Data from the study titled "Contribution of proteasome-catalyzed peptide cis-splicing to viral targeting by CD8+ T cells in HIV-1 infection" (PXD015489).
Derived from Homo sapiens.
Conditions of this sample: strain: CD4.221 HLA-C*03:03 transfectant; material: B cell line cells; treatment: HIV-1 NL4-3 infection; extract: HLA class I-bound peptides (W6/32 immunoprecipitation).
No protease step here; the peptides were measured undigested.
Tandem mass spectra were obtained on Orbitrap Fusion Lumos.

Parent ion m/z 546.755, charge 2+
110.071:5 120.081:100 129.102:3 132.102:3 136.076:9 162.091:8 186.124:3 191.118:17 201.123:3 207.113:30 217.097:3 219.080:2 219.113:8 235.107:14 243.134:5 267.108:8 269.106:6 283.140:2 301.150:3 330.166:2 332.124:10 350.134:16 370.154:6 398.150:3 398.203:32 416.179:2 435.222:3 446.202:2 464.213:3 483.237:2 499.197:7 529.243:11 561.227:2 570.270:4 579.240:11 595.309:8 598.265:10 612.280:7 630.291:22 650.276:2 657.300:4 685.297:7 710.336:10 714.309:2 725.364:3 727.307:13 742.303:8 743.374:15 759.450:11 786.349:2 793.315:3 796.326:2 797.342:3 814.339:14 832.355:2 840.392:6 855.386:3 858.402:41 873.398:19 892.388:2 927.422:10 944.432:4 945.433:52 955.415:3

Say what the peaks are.
ion	m/z
immonium F	120.081
y8	945.433
y7	858.402
y3	398.203
a2	207.113
y5	630.291
b3	350.134
y6	743.374
b2	235.107
y4	529.243
b3-H2O	332.124
y8-H2O	927.422
internal-HE	267.108
internal-TMHE	499.197
y5-H2O	612.280
internal-TMH	370.154
y7-H2O	840.392
internal-MH	269.106
immonium H	110.071
y2-H2O	243.134
y8-H2O++	464.213
y1	132.102
internal-MHE	398.150
b2-H2O	217.097
y6-H2O	725.364
internal-DLT	330.166
internal-LTMH	483.237

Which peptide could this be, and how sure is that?
FSDLTMHEL
Chance of being right: 0.99

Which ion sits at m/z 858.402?
Ion: y7. m/z: 858.402. Corresponds to the last 7 residues (DLTMHEL), charge 1+.

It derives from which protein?
Transcription elongation factor SPT5 (SUPT5H, O00267), residues 503 to 511.

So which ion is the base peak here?
m/z 120.081 = immonium F; the immonium ion of phenylalanine.

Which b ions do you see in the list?
b2 and b3.